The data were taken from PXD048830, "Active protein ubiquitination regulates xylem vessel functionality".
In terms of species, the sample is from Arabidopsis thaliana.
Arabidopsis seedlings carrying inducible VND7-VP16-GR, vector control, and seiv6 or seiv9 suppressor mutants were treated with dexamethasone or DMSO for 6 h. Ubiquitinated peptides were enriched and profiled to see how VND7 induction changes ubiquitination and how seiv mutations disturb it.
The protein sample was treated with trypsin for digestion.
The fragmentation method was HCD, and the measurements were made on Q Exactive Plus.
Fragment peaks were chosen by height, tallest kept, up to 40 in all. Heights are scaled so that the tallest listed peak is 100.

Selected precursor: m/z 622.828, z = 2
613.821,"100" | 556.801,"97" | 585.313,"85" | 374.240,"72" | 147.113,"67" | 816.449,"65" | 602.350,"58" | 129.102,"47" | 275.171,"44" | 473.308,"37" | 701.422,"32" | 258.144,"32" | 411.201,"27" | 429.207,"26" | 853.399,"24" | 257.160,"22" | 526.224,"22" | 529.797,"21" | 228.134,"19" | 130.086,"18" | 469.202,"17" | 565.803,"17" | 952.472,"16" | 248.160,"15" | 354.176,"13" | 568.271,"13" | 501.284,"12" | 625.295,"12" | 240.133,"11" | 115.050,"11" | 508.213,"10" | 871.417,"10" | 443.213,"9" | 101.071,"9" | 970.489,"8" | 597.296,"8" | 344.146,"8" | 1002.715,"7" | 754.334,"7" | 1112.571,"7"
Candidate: EGK(+114.04)DVEVVQK - 0.99
PTMs: a diglycine remnant of ubiquitin on K3; Calculated monoisotopic mass: 1243.6408 Da; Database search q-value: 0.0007
Peaks accounted for:
613.821,"100" [parent-H2O^2] | 556.801,"97" [?] | 585.313,"85" [?] | 374.240,"72" [y3] | 147.113,"67" [y1] | 816.449,"65" [y7] | 602.350,"58" [y5] | 129.102,"47" [y1-H2O] | 275.171,"44" [y2] | 473.308,"37" [y4] | 701.422,"32" [y6] | 258.144,"32" [y2-NH3] | 411.201,"27" [b3-H2O] | 429.207,"26" [b3] | 853.399,"24" [b7-H2O] | 257.160,"22" [y2-H2O] | 526.224,"22" [b4-H2O] | 529.797,"21" [y8^2] | 228.134,"19" [VQ internal] | 130.086,"18" [y1-NH3] | 469.202,"17" [?] | 565.803,"17" [?] | 952.472,"16" [b8-H2O] | 248.160,"15" [?] | 354.176,"13" [?] | 568.271,"13" [?] | 501.284,"12" [?] | 625.295,"12" [b5-H2O] | 240.133,"11" [?] | 115.050,"11" [?] | 508.213,"10" [?] | 871.417,"10" [b7] | 443.213,"9" [DVEV internal] | 101.071,"9" [imm(Q)] | 970.489,"8" [b8] | 597.296,"8" [?] | 344.146,"8" [DVE internal] | 1002.715,"7" [?] | 754.334,"7" [b6-H2O] | 1112.571,"7" [?]